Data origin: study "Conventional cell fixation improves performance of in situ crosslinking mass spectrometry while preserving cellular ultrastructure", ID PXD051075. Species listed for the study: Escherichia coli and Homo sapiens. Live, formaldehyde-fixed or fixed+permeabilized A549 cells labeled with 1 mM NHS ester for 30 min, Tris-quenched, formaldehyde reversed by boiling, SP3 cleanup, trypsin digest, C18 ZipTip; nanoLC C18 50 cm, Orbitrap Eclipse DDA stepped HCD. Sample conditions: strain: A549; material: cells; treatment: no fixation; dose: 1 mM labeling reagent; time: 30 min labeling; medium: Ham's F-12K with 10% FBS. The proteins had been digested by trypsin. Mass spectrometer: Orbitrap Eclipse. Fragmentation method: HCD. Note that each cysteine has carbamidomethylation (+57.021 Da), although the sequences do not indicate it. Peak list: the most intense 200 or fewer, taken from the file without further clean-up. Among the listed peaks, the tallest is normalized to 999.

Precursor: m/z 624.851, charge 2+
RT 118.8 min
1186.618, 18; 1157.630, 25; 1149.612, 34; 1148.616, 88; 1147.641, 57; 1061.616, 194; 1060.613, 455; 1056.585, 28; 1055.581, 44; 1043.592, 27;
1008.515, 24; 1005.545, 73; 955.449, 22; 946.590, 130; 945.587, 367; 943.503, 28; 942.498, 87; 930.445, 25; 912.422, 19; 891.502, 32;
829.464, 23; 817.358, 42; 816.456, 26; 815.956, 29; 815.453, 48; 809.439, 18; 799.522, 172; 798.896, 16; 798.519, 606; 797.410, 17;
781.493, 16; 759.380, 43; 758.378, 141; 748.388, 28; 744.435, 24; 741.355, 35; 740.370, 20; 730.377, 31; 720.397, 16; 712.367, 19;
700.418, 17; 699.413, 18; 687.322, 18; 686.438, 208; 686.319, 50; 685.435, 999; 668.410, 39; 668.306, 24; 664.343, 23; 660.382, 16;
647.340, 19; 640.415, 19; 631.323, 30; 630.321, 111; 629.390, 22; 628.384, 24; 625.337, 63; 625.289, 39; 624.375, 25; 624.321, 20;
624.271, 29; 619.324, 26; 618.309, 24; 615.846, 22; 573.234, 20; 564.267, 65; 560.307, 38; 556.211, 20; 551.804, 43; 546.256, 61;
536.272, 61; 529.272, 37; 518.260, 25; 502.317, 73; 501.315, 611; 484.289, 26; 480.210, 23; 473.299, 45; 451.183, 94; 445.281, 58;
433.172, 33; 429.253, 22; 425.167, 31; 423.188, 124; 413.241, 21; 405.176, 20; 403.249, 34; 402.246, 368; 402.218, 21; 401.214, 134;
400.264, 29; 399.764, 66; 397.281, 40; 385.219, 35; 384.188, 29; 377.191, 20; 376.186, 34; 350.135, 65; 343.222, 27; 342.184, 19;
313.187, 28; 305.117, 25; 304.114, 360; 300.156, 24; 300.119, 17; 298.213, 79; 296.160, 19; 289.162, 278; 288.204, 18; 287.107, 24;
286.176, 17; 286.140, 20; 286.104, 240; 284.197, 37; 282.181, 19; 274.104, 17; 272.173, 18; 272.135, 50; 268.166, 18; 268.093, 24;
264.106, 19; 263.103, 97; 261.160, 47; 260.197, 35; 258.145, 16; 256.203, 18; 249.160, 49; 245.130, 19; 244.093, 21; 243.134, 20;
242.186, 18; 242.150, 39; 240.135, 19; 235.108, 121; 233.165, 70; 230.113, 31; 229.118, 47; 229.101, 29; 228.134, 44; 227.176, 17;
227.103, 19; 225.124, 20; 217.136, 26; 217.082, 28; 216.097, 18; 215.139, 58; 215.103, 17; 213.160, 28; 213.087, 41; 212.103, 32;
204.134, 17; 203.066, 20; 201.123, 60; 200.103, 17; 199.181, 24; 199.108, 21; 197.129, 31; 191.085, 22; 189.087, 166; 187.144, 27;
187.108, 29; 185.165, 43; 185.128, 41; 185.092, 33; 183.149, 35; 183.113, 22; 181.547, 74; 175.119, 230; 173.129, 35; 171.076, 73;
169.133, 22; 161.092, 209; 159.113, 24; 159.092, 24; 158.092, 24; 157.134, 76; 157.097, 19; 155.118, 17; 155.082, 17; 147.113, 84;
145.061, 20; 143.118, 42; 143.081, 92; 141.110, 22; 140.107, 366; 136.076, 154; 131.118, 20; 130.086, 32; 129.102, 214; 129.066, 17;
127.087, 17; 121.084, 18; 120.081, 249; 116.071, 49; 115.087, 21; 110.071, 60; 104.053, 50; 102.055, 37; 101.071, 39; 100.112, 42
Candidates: {"TSDFLK(+56.03)VLNR": "very likely, 90%"}
PTMs: propionylation on K6; Elemental formula: C56H93N15O17; Calculated mass: 1247.6874 Da; Matched intensity: 61%; Cleavages seen: 9 of 9; Protein match: Actin-related protein 2/3 complex subunit 2 (ARPC2, O15144); Measured neutral mass: 1247.687 Da
Peak assignments: 120.081 -> F immonium, 121.084 -> F immonium M+1, 158.092 -> y1-NH3, 161.092 -> a2, 171.076 -> b2-H2O, 175.119 -> y1, 185.165 -> int(VL-CO), 189.087 -> b2, 203.066 -> int(SD), 213.160 -> int(VL), 228.134 -> int(LN), 233.165 -> int(FL-CO), 235.108 -> int(DF-CO), 256.203 -> int(K(+56.03)V-CO), 261.160 -> int(FL), 263.103 -> int(DF), 264.106 -> int(DF) M+1, 272.135 -> y2-NH3, 284.197 -> int(K(+56.03)V), 286.104 -> b3-H2O, 287.107 -> b3-H2O M+1, 289.162 -> y2, 298.213 -> int(LK(+56.03)), 304.114 -> b3, 305.117 -> b3 M+1, 343.222 -> y5++, 350.135 -> int(SDF), 376.186 -> int(DFL), 385.219 -> y3-NH3, 397.281 -> int(LK(+56.03)V), 399.764 -> y6++, 400.264 -> y6++ M+1, 402.246 -> y3, 403.249 -> y3 M+1, 423.188 -> a4, 433.172 -> b4-H2O, 445.281 -> int(FLK(+56.03)), 451.183 -> b4, 473.299 -> y7++, 484.289 -> y4-NH3, 501.315 -> y4, 502.317 -> y4 M+1, 536.272 -> a5, 546.256 -> b5-H2O, 560.307 -> int(DFLK(+56.03)), 564.267 -> b5, 615.846 -> parent-H2O++, 668.410 -> y5-NH3, 685.435 -> y5, 686.438 -> y5 M+1, 720.397 -> a6, 730.377 -> b6-H2O, 748.388 -> b6, 781.493 -> y6-NH3, 798.519 -> y6, 799.522 -> y6 M+1, 945.587 -> y7, 946.590 -> y7 M+1, 1043.592 -> y8-NH3, 1060.613 -> y8, 1061.616 -> y8 M+1, 1147.641 -> y9